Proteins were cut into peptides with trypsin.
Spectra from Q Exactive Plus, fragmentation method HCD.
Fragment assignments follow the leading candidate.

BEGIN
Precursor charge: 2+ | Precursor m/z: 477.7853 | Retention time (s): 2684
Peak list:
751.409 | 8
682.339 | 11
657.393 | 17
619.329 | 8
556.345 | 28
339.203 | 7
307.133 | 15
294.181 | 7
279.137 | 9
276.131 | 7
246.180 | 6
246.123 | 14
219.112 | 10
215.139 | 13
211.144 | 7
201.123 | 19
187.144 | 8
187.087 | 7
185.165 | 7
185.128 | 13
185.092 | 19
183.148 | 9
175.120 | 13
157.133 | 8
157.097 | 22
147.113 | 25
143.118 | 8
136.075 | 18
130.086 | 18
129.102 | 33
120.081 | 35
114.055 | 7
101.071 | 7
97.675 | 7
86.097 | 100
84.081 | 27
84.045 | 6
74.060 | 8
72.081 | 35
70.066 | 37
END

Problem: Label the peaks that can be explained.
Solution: 147.113 = y1, 556.345 = y5, 657.393 = y6, 185.092 = b2, 129.102 = y1-H2O, 130.086 = y1-NH3, 201.123 = y2-NH3, 157.097 = a2, 183.148 = PL-CO internal, 187.144 = LT-CO internal, 211.144 = PL internal, 215.139 = LT internal, 339.203 = PLQ internal, 70.066 = imm P, 74.060 = imm T, 84.045 = imm Q-NH3, 84.081 = imm K-NH3, 86.097 = imm L/I, 101.071 = imm Q

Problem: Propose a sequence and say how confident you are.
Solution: SPLTPLQAK
P(correct): 0.98
Runners-up: n/a